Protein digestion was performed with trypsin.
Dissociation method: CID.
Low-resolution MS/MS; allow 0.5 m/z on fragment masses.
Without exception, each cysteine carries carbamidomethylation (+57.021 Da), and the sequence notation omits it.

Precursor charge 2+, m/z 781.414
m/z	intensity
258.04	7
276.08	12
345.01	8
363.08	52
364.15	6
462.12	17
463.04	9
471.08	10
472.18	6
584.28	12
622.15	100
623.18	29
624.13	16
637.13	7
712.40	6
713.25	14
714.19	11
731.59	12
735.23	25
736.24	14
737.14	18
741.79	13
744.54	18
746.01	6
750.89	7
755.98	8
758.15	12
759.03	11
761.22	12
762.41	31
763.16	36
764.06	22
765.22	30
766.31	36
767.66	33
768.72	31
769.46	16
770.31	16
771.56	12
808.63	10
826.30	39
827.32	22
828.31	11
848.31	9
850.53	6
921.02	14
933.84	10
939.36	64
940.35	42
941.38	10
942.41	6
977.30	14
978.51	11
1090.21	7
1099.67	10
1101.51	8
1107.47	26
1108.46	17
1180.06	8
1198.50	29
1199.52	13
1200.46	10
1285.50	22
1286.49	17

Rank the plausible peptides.
SDILRELLCVSEK (99%)

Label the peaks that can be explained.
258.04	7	y2-H2O
276.08	12	y2
345.01	8	y3-H2O
363.08	52	y3
364.15	6	y3 isotope
462.12	17	y4
463.04	9	unknown
471.08	10	unknown
472.18	6	unknown
584.28	12	unknown
622.15	100	y5
623.18	29	y5 isotope
624.13	16	unknown
637.13	7	unknown
712.40	6	unknown
713.25	14	unknown
714.19	11	unknown
731.59	12	unknown
735.23	25	y6
736.24	14	y6 isotope
737.14	18	unknown
741.79	13	unknown
744.54	18	unknown
746.01	6	unknown
750.89	7	unknown
755.98	8	unknown
758.15	12	unknown
759.03	11	unknown
761.22	12	unknown
762.41	31	unknown
763.16	36	unknown
764.06	22	unknown
765.22	30	unknown
766.31	36	unknown
767.66	33	unknown
768.72	31	unknown
769.46	16	unknown
770.31	16	unknown
771.56	12	unknown
808.63	10	unknown
826.30	39	unknown
827.32	22	unknown
828.31	11	unknown
848.31	9	y7
850.53	6	unknown
921.02	14	unknown
933.84	10	unknown
939.36	64	unknown
940.35	42	unknown
941.38	10	unknown
942.41	6	unknown
977.30	14	y8
978.51	11	unknown
1090.21	7	unknown
1099.67	10	unknown
1101.51	8	unknown
1107.47	26	unknown
1108.46	17	unknown
1180.06	8	unknown
1198.50	29	unknown
1199.52	13	unknown
1200.46	10	unknown
1285.50	22	unknown
1286.49	17	unknown

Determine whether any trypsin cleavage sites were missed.
1 altogether: after R5.